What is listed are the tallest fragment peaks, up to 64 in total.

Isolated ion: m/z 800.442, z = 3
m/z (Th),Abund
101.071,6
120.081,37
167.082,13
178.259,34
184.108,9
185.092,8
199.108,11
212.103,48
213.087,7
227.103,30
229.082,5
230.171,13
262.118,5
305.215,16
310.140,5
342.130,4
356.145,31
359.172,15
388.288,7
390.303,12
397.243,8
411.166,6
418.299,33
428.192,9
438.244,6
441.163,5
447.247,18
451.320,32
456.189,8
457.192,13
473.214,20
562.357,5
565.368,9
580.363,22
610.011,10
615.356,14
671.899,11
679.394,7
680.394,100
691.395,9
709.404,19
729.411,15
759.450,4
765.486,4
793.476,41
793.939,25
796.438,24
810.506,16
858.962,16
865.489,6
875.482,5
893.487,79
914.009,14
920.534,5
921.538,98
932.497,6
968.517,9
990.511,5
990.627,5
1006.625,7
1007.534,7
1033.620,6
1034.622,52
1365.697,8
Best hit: [TMTpro]-IFDLQLPNFNPSEEK[TMTpro] (0.99)
Formula: C98[13C]14H173N21[15N]4O32
Matched intensity: 68%
Backbone bonds with an ion: 12 of 14
Residues whose order the peaks leave open: P7-F9
Assignments: [(101.071, "imm. Q"), (120.081, "imm. F"), (167.082, "internal PS-H2O"), (184.108, "internal PN-CO"), (185.092, "internal PS"), (212.103, "internal PN"), (262.118, "internal NF"), (305.215, "whole tag"), (359.172, "internal PNF"), (390.303, "a1"), (418.299, "b1"), (438.244, "y5-H2O²⁺"), (447.247, "y5²⁺"), (451.320, "y1"), (473.214, "internal PNFN"), (562.357, "y2-H2O"), (565.368, "b2"), (580.363, "y2"), (680.394, "b3"), (691.395, "y3-H2O"), (709.404, "y3"), (765.486, "a4"), (793.476, "b4"), (796.438, "y4"), (875.482, "y5-H2O"), (893.487, "y5"), (921.538, "b5"), (990.511, "y6-NH3"), (1006.625, "a6"), (1007.534, "y6"), (1034.622, "b6"), (1365.697, "y9")]

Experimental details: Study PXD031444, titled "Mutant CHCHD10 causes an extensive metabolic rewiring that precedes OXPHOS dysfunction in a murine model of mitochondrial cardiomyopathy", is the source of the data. Sampled organism(s): Mus musculus. The sample: material: heart. Proteins were digested with trypsin. Note that the data were acquired on Orbitrap Fusion Lumos with HCD fragmentation.